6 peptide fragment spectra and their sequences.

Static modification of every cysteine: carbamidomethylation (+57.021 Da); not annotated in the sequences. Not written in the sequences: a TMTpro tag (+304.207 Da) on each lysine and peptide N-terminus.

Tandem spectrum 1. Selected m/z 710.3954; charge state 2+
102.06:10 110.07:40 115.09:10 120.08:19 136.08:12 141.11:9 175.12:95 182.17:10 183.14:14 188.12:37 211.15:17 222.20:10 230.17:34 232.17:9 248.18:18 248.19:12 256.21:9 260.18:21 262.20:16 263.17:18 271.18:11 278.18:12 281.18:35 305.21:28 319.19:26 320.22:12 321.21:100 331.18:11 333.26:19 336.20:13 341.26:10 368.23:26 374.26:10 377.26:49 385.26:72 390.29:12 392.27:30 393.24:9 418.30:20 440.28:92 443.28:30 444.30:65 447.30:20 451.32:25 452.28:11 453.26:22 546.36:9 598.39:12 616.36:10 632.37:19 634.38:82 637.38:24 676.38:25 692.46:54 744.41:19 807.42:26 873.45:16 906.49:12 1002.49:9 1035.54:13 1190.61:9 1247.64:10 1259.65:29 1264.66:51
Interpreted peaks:
175.12,y1
385.26,y3
305.21,cleaved tag
807.42,b4
368.23,y3-NH3
676.38,b3
418.30,b1
744.41,y6
873.45,y7
1035.54,b6
906.49,b5
102.06,imm(E)
1002.49,y8
Leading candidate: IEEMVEPLR
ID confidence: confident, 99%
Formula: C56[13C]7H107N13[15N]2O19S; Share of listed intensity explained: 23%; Bond coverage: 7 of 8; From protein: UDP-glucuronic acid decarboxylase 1 (UXS1, Q8NBZ7); Location: 55-63; Taxon: Homo sapiens

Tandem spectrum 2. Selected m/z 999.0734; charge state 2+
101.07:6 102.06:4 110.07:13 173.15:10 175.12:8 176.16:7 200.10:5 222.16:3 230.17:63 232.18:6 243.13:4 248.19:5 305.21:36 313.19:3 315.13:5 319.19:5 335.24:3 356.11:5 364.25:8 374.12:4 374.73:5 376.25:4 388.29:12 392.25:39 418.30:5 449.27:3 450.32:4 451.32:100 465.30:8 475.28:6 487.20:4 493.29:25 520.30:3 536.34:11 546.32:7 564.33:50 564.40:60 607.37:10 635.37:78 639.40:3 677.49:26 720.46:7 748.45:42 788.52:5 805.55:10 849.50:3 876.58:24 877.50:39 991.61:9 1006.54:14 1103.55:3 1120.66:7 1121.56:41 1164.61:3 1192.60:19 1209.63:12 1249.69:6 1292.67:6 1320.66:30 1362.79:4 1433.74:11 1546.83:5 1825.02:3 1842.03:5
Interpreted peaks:
451.32,y1
635.37,b4
564.40,y2
564.33,b3
748.45,b5
1121.56,b8
392.25,b1
877.50,b6
305.21,cleaved tag
1320.66,b10
677.49,y3
493.29,b2
876.58,y5
1192.60,b9
1006.54,b7
536.34,a3
1433.74,b11
607.37,a4
805.55,y4
991.61,y6
364.25,a1
465.30,a2
720.46,a5
546.32,b3-H2O
1120.66,y7
1249.69,y8
475.28,b2-H2O
101.07,imm(Q)
1292.67,a10
356.11,int(EED-H2O)
315.13,int(DAQ)
788.52,y4-NH3
200.10,int(AQ)
1546.83,b12
243.13,int(LE)
1362.79,y9
374.12,int(EED)
487.20,int(LEED)
102.06,imm(E)
849.50,a6
313.19,int(AQI)
1103.55,b8-H2O
1164.61,a9
Leading candidate: STAALEEDAQILK
ID confidence: confident, 99%
Formula: C75[13C]14H151N17[15N]4O29; Share of listed intensity explained: 81%; Bond coverage: 12 of 12

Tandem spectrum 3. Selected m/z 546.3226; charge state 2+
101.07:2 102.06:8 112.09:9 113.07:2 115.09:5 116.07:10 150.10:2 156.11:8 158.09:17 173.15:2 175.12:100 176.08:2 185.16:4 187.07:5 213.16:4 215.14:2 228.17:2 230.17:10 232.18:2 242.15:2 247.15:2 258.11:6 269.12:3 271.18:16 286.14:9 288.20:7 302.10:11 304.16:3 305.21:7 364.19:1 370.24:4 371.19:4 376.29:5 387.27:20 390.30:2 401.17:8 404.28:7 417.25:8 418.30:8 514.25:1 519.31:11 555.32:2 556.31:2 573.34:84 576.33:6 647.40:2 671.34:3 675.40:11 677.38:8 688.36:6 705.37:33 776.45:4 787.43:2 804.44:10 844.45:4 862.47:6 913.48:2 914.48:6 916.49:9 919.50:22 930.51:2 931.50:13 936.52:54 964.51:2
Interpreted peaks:
175.12,y1
573.34,y5
705.37,b4
387.27,y3
158.09,y1-NH3
271.18,y2-NH3
519.31,b2
302.10,int(DGE)
804.44,b5
286.14,int(GEV)
112.09,imm(R-NH3)
102.06,imm(E)
401.17,int(DGEV)
677.38,a4
404.28,b1
305.21,cleaved tag
288.20,y2
576.33,b3
688.36,y6
187.07,int(GE)
376.29,a1
185.16,int(VL-CO)
370.24,y3-NH3
776.45,a5
213.16,int(VL)
671.34,y6-NH3
556.31,y5-NH3
555.32,y5-H2O
Leading candidate: VDGEVLR
ID confidence: confident, 99%
Formula: C41[13C]7H83N11[15N]2O15; Share of listed intensity explained: 64%; Bond coverage: 6 of 6; From protein: Endoplasmic reticulum-Golgi intermediate compartment protein 3 (ERGIC3, Q9Y282); Location: 290-296; Taxon: Homo sapiens

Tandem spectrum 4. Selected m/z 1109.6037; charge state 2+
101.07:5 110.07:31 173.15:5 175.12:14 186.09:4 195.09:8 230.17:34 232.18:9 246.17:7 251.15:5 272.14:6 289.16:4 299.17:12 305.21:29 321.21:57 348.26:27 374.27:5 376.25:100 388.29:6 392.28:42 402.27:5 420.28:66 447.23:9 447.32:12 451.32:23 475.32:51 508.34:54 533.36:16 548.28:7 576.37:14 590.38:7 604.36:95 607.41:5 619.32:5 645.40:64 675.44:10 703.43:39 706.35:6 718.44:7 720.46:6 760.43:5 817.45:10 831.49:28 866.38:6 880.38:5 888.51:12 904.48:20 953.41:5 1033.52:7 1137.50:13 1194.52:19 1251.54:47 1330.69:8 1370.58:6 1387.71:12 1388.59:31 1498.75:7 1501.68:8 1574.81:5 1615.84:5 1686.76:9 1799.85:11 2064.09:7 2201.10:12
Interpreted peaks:
376.25,b1
604.36,b3
645.40,y3
508.34,y2
475.32,b2
703.43,b4
110.07,imm(H)
305.21,cleaved tag
831.49,b5
348.26,a1
451.32,y1
904.48,y6
576.37,a3
1387.71,y11
888.51,b6
447.32,a2
675.44,a4
817.45,y5
195.09,int(HG)
1330.69,y10
1033.52,y7
1498.75,y12-NH3
101.07,imm(Q)
760.43,y4
186.09,int(QG)
Leading candidate: AVEVQGPSLESGDHGK
ID confidence: confident, 99%
Formula: C83[13C]14H158N22[15N]4O32; Share of listed intensity explained: 56%; Bond coverage: 13 of 15; From protein: Neuroblast differentiation-associated protein AHNAK (AHNAK, Q09666); Location: 288-303; Taxon: Homo sapiens

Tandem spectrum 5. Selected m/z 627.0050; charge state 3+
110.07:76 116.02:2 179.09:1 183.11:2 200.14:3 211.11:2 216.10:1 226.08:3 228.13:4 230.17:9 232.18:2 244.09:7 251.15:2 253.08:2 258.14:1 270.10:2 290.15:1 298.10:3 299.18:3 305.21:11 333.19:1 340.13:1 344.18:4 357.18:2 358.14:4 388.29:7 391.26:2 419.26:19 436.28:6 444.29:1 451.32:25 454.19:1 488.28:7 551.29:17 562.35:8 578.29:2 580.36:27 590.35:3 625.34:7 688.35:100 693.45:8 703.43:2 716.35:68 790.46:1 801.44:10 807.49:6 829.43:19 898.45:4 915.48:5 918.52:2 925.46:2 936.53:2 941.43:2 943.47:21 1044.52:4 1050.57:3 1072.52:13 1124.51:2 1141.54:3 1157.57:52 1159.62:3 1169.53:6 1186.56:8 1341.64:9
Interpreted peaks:
688.35,a3
110.07,imm(H)
716.35,b3
580.36,y2
451.32,y1
943.47,b5
419.26,b1
829.43,b4
551.29,a2
1072.52,b6
305.21,cleaved tag
801.44,a4
693.45,y3
1186.56,b7
562.35,y2-H2O
244.09,int(NE)
1169.53,b7-NH3
807.49,y4
915.48,a5
228.13,int(LN)
358.14,int(NEN)
1044.52,a6
1050.57,y6
226.08,int(NE-H2O)
200.14,int(LN-CO)
298.10,int(CH)
936.53,y5
270.10,int(CH-CO)
251.15,int(HL)
391.26,a1
357.18,int(LNE)
918.52,y5-H2O
925.46,b5-H2O
340.13,int(NEN-H2O)
790.46,y4-NH3
216.10,int(NE-CO)
Leading candidate: NCHLNENIEK
ID confidence: confident, 99%
Formula: C67[13C]14H133N19[15N]4O25S; Share of listed intensity explained: 78%; Bond coverage: 8 of 9

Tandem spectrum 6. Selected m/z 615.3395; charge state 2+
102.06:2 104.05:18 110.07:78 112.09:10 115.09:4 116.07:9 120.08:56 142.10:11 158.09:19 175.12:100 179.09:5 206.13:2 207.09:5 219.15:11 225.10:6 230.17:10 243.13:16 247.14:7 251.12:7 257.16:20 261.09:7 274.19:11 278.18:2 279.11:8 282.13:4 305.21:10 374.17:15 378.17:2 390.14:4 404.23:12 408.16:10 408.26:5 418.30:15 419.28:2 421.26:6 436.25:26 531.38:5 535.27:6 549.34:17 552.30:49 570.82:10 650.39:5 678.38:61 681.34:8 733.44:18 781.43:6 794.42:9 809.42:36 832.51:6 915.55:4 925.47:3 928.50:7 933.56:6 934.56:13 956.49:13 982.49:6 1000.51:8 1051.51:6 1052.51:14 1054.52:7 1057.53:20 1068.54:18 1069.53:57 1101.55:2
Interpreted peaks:
175.12,y1
678.38,b3
120.08,imm(F)
552.30,y4
809.42,b4
436.25,b1
257.16,y2-NH3
158.09,y1-NH3
104.05,imm(M)
549.34,b2
243.13,int(IE)
374.17,int(IEM)
956.49,b5
404.23,y3-NH3
219.15,int(FV-CO)
274.19,y2
305.21,cleaved tag
408.16,int(EMF)
112.09,imm(R-NH3)
794.42,y6
279.11,int(MF)
681.34,y5
247.14,int(FV)
261.09,int(EM)
251.12,int(MF-CO)
928.50,a5
535.27,y4-NH3
421.26,y3
781.43,a4
408.26,a1
650.39,a3
102.06,imm(E)
Leading candidate: MIEMFVR
ID confidence: confident, 99%
Formula: C49[13C]7H93N11[15N]2O13S2; Share of listed intensity explained: 62%; Bond coverage: 6 of 6; From protein: BRISC and BRCA1-A complex member 1 (BABAM1, Q9NWV8); Location: 127-133; Taxon: Homo sapiens

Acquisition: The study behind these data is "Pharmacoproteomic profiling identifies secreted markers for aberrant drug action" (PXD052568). Material from Homo sapiens was analysed. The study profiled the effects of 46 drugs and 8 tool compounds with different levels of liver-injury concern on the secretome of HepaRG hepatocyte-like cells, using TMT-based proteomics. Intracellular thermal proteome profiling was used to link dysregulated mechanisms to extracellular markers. Digested with trypsin.